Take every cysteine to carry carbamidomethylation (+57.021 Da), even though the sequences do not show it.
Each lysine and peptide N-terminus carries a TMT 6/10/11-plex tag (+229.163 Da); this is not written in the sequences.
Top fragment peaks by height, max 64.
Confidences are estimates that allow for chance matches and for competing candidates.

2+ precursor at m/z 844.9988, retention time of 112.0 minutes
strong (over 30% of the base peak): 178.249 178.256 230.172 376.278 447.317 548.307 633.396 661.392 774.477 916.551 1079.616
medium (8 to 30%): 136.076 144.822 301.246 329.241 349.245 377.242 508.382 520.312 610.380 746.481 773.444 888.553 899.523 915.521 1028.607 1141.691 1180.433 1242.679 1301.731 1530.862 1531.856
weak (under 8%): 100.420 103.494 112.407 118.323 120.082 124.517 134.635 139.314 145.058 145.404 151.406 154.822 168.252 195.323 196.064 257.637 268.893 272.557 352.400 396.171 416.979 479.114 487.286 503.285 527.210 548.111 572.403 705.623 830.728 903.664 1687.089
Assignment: FGNILAAYYAK (confidence 0.99)
Mods: only the fixed ones
Molecular formula: C76[13C]8H127N15[15N]2O19
Monoisotopic mass: 1687.9703 Da
Error: +7.5 ppm
Matched intensity: 63%
Backbone bonds with an ion: 8 of 10
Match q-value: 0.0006
Source protein: Threonine synthase (Dhaf_3053, B8G015)
Residues: 265-275
Protein's organism: Desulfitobacterium hafniense
Peptide ends: one end was not made by the enzyme
Stretches of unproven order: G2-N3
Explained peaks:
immonium F: 120.082
immonium Y: 136.076
cleaved tag: 230.172
a1: 349.245
y1: 376.278
b1: 377.242
y2: 447.317
a3: 520.312
b3: 548.307
y3: 610.380
a4: 633.396
b4: 661.392
a5: 746.481
y4: 773.444
b5: 774.477
a7: 888.553
b7-NH3: 899.523
y6: 915.521
b7: 916.551
y7: 1028.607
b8: 1079.616
y8: 1141.691
b9: 1242.679

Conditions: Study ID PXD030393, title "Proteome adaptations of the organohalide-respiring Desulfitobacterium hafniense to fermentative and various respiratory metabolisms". The analysed material came from Desulfitobacterium hafniense DCB-2. The sample: strain: DCB-2; material: cells; extract: OFF-Gel peptide fraction; fraction: 12. enzyme=trypsin. MS instrument: Orbitrap Fusion Lumos | fragmentation: HCD.